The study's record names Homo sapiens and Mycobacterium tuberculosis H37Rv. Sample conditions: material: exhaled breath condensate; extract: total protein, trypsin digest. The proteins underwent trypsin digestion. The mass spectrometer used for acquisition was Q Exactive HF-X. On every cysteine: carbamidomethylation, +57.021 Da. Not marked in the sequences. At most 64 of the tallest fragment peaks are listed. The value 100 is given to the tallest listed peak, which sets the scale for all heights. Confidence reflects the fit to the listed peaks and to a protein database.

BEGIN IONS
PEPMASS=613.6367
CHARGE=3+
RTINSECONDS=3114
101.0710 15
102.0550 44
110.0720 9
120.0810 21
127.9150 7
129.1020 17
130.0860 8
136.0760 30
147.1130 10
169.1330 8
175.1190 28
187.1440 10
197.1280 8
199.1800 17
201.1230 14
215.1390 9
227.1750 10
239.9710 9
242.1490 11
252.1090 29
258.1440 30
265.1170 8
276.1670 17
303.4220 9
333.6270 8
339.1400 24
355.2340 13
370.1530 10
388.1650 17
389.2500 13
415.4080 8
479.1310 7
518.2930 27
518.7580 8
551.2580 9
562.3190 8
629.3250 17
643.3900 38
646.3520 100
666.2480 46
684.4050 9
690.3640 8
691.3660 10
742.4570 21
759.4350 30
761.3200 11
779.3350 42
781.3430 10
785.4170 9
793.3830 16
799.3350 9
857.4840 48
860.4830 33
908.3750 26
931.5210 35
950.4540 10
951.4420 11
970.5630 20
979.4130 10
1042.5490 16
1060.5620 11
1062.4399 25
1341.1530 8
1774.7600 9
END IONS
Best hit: NHSPDDIEATIQEITR
Probability: 0.99
Elemental formula: C76H123N23O30
Monoisotopic mass: 1837.8806 Da
Precursor mass error: +4.2 ppm
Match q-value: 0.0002
Stretches of unproven order: N1-H2, P4-D6
Ions assigned: 101.0710 = imm. Q, 102.0550 = imm. E, 110.0720 = imm. H, 175.1190 = y_1, 187.1440 = int(TI-CO), 197.1280 = int(TI-H2O), 215.1390 = int(TI), 242.1490 = int(IQ), 252.1090 = b_2, 276.1670 = y_2, 333.6270 = b_6++, 339.1400 = b_3, 389.2500 = y_3, 518.2930 = y_4, 629.3250 = y_5-NH3, 646.3520 = y_5, 666.2480 = b_6, 759.4350 = y_6, 761.3200 = b_7-H2O, 779.3350 = b_7, 860.4830 = y_7, 908.3750 = b_8, 931.5210 = y_8, 979.4130 = b_9, 1042.5490 = y_9-H2O, 1060.5620 = y_9, 1062.4399 = b_10-H2O